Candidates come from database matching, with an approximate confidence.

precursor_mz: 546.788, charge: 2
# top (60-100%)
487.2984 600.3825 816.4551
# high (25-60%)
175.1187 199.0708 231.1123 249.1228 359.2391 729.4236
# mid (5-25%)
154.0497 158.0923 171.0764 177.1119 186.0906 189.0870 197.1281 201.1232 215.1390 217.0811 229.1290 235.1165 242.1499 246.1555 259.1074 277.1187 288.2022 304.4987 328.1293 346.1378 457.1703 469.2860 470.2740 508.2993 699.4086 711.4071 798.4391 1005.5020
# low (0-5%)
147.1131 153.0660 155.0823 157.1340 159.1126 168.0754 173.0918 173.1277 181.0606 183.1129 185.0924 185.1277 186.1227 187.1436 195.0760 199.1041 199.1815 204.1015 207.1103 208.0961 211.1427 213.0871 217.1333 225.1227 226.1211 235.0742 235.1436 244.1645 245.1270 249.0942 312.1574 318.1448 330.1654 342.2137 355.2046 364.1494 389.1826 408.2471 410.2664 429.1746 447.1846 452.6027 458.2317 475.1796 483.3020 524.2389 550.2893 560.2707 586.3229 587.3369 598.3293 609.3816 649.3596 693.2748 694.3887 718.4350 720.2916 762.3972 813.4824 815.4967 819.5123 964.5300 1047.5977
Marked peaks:
mz,ion
175.12,y1
246.16,y2
359.24,y3
487.30,y4
600.38,y5
729.42,y6
816.46,y7
277.12,b2
364.15,b3
158.09,y1-NH3
229.13,y2-NH3
342.21,y3-NH3
469.29,y4-H2O
470.27,y4-NH3
711.41,y6-H2O
798.44,y7-H2O
259.11,b2-H2O
346.14,b3-H2O
475.18,b4-H2O
249.12,a2
157.13,internal LA-CO
185.13,internal LA
189.09,internal SE-CO
199.07,internal SE-H2O
217.08,internal SE
242.15,internal IQ
312.16,internal SEI-H2O
330.17,internal SEI
Match: EFSEIQLAR, probability 0.99
Modifications: none; Elemental formula: C48H77N13O16; Calculated mass: 1091.5611 Da; Cleavages seen: 7 of 8; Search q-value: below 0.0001; Protein match: Monofunctional C1-tetrahydrofolate synthase, mitochondrial (MTHFD1L, Q6UB35); Position in protein: 531-539; Protein's organism: Homo sapiens; Stretches of unproven order: E1-F2

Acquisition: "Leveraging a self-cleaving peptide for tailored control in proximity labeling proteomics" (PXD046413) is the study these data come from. The biological material was derived from Homo sapiens. Experimental condition: material: cells; extract: streptavidin pull-down of biotinylated proteins. Cleaved with trypsin. The data come from Q Exactive HF. Peaks come from MaxQuant's processed lists, in which most multiply charged fragments are given as 1+.